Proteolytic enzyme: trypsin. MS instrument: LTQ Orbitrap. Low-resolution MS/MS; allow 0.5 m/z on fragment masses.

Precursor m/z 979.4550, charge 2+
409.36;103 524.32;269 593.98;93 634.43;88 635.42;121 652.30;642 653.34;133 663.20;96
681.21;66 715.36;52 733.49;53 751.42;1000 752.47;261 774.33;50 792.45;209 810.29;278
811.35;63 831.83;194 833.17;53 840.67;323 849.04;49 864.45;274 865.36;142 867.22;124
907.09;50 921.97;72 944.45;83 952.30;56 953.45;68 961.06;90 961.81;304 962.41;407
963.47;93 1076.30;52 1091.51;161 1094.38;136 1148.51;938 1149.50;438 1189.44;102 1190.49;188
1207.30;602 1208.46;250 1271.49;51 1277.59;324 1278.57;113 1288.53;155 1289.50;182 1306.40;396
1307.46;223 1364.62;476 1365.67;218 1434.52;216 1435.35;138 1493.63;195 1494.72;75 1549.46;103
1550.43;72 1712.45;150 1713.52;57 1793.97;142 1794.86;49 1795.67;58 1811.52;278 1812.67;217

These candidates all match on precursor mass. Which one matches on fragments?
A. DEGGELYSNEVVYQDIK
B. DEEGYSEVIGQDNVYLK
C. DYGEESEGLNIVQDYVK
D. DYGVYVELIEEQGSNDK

(C)
Looking at matched b and y ions, we get 5 for A, 12 for B, 23 for C and 4 for D.

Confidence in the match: 99%
Peak identities:
y3: 409.36
y4: 524.32
b5: 593.98
y5: 652.30
y5 13C: 653.34
b6-H2O: 663.20
b6: 681.21
y6: 751.42
y6 13C: 752.47
b7: 810.29
b7 13C: 811.35
y15 2+: 840.67
y7: 864.45
y7 13C: 865.36
b8: 867.22
y16 2+: 921.97
a9: 952.30
b10-H2O: 1076.30
y9: 1091.51
b10: 1094.38
y10: 1148.51
y10 13C: 1149.50
b11-H2O: 1189.44
b11-NH3: 1190.49
b11: 1207.30
b11 13C: 1208.46
y11: 1277.59
y11 13C: 1278.57
b12-H2O: 1288.53
b12-NH3: 1289.50
b12: 1306.40
b12 13C: 1307.46
y12: 1364.62
y12 13C: 1365.67
b13: 1434.52
b13 13C: 1435.35
y13: 1493.63
y13 13C: 1494.72
b14: 1549.46
b14 13C: 1550.43